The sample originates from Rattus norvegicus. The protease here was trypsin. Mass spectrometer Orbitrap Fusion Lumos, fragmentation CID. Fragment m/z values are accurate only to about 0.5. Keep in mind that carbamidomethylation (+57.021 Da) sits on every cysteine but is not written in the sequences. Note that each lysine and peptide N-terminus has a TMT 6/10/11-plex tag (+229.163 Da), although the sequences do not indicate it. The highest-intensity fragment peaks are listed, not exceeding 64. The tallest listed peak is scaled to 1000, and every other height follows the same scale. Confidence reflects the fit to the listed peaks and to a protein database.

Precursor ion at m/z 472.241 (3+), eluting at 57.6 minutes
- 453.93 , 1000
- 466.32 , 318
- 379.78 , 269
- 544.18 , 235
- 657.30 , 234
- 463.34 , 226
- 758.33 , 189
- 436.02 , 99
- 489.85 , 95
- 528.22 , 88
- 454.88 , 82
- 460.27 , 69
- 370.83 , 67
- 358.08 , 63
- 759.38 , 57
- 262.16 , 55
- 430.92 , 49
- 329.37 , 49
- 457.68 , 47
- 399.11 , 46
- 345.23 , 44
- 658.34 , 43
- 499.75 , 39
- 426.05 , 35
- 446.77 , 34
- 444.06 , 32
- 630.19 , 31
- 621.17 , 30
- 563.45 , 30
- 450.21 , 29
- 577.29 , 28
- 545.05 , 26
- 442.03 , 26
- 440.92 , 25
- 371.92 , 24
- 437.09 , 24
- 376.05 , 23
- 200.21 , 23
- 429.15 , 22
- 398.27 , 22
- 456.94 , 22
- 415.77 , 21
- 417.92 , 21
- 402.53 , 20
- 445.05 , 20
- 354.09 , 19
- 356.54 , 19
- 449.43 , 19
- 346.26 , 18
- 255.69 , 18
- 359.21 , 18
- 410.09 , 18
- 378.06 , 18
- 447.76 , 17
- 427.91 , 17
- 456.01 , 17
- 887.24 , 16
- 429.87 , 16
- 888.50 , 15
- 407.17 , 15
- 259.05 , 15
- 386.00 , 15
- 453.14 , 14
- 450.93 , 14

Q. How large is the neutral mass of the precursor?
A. Computed: 1413.701 Da. Method: (m/z − 1.00728) × 3.

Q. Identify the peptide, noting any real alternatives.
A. DQALTEEHSR
Confidence: 0.99
Alternatives: nothing close

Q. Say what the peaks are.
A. 262.16 y2; 399.11 y3; 528.22 y4; 758.33 y6; 436.02 y7++; 345.23 b1; 544.18 b3; 577.29 b8++; 499.75 b7-H2O++; 379.78 y6++ or b5++; 657.30 y5 or b4; 466.32 precursor-H2O+++; 545.05 b3 isotope; 759.38 y6 isotope

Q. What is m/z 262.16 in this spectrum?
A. mz=262.16; ion=y2; description=the last 2 residues (SR), charge 1+

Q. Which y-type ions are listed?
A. y2, y3, y4, y6 and y7.